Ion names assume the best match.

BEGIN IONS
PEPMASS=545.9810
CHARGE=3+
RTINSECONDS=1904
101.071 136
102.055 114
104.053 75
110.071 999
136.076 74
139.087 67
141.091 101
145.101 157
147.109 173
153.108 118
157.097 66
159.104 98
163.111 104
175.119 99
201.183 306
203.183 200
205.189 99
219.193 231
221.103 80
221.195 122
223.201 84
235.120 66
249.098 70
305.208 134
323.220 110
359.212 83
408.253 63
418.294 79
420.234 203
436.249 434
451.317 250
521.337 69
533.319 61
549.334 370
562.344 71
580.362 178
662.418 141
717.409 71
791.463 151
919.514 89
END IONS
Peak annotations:
101.071  imm(Q)
102.055  imm(E)
104.053  imm(M)
110.071  imm(H)
359.212  y3++
408.253  a1+
436.249  b1+
451.317  y1+
521.337  a2+
549.334  b2+
562.344  y2-H2O+
580.362  y2+
662.418  b3+
717.409  y3+
791.463  b4+
919.514  b5+
Proposed peptides:
- [iTRAQ8plex]-MLLEQHEK[iTRAQ8plex] (99%)
PTMs: an iTRAQ 8-plex tag on the N-terminus and an iTRAQ 8-plex tag on K8
Error: -3.9 ppm
Cleavages seen: 7 of 7
Precursor neutral mass: 1634.921 Da
Stretches of unproven order: none

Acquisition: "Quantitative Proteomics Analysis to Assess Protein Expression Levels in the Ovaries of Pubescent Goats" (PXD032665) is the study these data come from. This one is from Capra hircus. Conditions of this sample: strain: Anhui white goat; material: ovary; itraq mix: prepubertal and pubertal ovaries. Protease: trypsin. What were the spectra measured on? Q Exactive HF.